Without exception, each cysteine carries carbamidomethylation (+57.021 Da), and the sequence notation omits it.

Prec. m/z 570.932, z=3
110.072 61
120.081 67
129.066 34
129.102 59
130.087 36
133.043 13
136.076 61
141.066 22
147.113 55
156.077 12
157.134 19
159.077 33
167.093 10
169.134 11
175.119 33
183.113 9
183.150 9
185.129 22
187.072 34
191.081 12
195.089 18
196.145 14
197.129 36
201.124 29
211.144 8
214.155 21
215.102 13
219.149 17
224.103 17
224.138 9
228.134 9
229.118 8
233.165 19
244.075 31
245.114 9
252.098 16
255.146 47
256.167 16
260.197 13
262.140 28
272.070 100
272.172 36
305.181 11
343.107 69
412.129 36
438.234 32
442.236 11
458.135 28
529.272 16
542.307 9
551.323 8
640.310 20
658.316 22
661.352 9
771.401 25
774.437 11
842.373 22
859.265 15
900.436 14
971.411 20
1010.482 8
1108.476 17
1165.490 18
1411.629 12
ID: GEIFVGHESN[Deamidated]GYCIK
Assignment confidence: near certain, 98%
Calculated monoisotopic mass: 1709.7719 Da
Share of listed intensity explained: 35%
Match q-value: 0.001
Identified fragments:
Imm-H	110.072
Imm-F	120.081
y(1)-H2O+	129.102
y(1)-NH3+	130.087
Imm-C(cam)	133.043
Imm-Y	136.076
y(1)+	147.113
a(2)+	159.077
b(2)+	187.072
y(2)+	260.197
y(5)+	640.310
y(7)+	842.373
y(8)+	971.411
y(9)+	1108.476
y(10)+	1165.490
y(12)+	1411.629

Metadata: Organisms in this study: Spodoptera frugiperda and Trichoplusia ni. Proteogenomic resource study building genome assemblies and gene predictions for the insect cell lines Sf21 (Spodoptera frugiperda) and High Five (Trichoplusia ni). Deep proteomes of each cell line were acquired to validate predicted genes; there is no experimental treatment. Sample details: strain: Sf21; material: cells; extract: tryptic peptides, high pH reversed-phase prefractionated; method: MaxQuant Andromeda peak list, HCD FTMS. The peptides come from proteins digested with trypsin. The software merged each recognised isotope cluster into one peak at charge 1.